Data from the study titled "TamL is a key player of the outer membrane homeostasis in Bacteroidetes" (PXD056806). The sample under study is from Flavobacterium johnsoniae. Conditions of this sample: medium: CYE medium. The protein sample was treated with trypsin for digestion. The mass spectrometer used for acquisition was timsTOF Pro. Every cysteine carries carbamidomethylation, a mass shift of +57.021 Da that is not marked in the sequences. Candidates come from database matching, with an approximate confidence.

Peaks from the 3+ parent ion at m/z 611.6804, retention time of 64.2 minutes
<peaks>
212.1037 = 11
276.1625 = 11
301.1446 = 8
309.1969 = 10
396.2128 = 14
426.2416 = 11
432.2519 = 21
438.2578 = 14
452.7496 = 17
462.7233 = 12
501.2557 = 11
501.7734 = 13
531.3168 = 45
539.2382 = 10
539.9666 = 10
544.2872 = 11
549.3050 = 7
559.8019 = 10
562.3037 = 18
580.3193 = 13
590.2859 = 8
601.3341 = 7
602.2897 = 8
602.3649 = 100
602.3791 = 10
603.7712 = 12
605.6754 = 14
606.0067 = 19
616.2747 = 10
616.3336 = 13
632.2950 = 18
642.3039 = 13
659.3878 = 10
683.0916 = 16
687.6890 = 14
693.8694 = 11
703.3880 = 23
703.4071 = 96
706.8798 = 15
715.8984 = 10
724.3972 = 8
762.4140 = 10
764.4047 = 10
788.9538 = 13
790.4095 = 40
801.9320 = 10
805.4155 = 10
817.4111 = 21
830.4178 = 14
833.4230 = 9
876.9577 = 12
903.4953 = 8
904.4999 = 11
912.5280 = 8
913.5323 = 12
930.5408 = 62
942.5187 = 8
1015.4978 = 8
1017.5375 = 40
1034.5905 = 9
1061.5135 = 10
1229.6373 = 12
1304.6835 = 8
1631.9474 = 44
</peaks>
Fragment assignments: [(276.1625, "y2 +TR"), (432.2519, "y4 +GV"), (531.3168, "y5 +V"), (602.3649, "y6 +A"), (703.4071, "y7 +T"), (930.5408, "y9 +NL"), (724.3972, "y14++"), (790.4095, "b8"), (903.4953, "b9 +L"), (1017.5375, "b10 +N"), (616.3336, "b12++ +LT"), (912.5280, "y9-H2O"), (715.8984, "y14-NH3++"), (762.4140, "a8"), (605.6754, "precursor-H2O+++"), (606.0067, "precursor-NH3+++")]
Rank 1: SLGKPGSYLNLTAVGVTR, probability 99%
Mods: none; Formula: C81H137N23O25; Theoretical neutral mass: 1832.0156 Da; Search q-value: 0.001; Source protein: Iron complex outermembrane recepter protein (SAMN05444388_101451, A0A1M5GK54); Peptide ends: one end was not made by the enzyme; Residues the ladder does not order: S1-K4, P5-Y8, G15-V16, T17-R18